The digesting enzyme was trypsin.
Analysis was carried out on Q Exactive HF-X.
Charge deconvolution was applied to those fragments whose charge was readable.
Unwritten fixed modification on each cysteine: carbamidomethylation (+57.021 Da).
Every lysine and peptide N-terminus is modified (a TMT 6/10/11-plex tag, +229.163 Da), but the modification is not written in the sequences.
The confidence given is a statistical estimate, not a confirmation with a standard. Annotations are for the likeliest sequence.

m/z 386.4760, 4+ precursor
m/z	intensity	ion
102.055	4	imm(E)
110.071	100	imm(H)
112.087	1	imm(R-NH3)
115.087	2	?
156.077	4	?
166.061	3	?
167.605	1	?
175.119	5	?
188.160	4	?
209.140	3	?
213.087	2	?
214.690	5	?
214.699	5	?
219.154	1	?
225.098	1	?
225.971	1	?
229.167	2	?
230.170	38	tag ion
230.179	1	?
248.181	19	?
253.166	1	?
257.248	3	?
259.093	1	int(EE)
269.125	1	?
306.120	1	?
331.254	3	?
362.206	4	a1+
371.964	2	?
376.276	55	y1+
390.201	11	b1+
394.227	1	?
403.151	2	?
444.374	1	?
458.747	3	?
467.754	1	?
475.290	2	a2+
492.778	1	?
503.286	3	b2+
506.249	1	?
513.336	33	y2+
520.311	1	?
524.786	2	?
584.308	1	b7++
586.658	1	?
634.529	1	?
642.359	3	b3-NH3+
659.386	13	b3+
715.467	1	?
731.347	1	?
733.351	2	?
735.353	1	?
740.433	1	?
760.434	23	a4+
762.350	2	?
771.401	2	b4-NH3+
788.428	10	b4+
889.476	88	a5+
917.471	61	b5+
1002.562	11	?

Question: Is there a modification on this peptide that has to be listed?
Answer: None to report.

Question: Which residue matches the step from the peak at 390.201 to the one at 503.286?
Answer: Delta = 113.085; match: leucine or isoleucine (L/I) (residue mass 113.084).

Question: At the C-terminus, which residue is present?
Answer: Lysine [K].

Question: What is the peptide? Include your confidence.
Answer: CLREEIHK (99%)

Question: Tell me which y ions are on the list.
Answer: y1 and y2.